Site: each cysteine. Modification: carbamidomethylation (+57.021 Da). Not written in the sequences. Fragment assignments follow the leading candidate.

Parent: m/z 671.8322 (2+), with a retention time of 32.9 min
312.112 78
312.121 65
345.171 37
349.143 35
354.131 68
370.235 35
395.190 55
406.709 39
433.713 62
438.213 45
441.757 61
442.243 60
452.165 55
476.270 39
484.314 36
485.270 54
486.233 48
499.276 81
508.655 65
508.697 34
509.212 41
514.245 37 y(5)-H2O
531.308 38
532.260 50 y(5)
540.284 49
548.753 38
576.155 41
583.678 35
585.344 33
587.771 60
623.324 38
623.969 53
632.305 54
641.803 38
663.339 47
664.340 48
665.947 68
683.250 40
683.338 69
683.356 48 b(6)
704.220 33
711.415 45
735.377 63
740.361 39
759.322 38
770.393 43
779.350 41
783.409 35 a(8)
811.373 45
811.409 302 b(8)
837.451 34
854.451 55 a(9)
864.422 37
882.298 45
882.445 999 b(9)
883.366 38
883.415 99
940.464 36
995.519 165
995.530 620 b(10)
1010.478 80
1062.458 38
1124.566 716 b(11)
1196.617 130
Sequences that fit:
1) FLLHGDGAAIEAE - 0.99
Modifications: none
Explained intensity: 50%
Bonds covered: 5 of 12
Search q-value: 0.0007
From protein: Phosphate acyltransferase (plsX, Q9A8I5)
Residues: 37-49
Observed mass: 1341.650 Da
Termini: one end was not made by the enzyme
Order taken from the database: F1-D6, G7-A8, A12-E13

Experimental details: The sample was prepared from Caulobacter vibrioides NA1000. The sample: strain: NA1000; medium: PYE. Protein cleavage by trypsin. Analysis was carried out on timsTOF Pro.